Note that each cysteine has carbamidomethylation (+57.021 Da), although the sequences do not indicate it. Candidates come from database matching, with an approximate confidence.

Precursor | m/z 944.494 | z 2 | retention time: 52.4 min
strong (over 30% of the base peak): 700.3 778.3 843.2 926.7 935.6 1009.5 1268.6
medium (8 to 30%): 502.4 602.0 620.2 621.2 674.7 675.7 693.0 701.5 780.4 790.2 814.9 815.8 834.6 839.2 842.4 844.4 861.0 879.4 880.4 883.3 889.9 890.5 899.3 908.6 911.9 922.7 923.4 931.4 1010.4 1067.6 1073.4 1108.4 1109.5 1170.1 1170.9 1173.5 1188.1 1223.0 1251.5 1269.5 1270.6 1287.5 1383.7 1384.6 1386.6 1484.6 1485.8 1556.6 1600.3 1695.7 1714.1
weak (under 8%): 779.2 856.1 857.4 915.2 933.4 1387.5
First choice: GFKATDCVGHDVVTLLR, 0.99
Monoisotopic mass: 1886.9673 Da
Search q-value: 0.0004
From protein: Hexokinase-1 (HK1, P19367)
Taxon: Homo sapiens
Neutral mass: 1886.973 Da
Order not fixed by the main ion series: G1-F2, C7-V8, G9-H10, T14-R17
Matched peaks: 502.4: y4, 620.2: b6, 700.3: y6, 778.3: y14 2+, 842.4: y15 2+, 879.4: b8, 880.4: b8 13C, 935.6: p-H2O 2+, 1009.5: y9, 1010.4: y9 13C, 1073.4: b10, 1268.6: y11, 1287.5: b12, 1383.7: y12, 1384.6: y12 13C, 1386.6: b13, 1387.5: b13 13C, 1484.6: y13, 1485.8: y13 13C, 1695.7: b16-H2O

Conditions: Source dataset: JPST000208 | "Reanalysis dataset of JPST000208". Sample species: Homo sapiens. Conditions of this sample: material: cultured cells; health: colorectal cancer; mixed cell lines: SW480 (non-metastatic) and SW620 (metastatic). Protease: trypsin. Mass spectrometer: LTQ Orbitrap Velos. Fragment masses are of low resolution, good to about 0.5 m/z.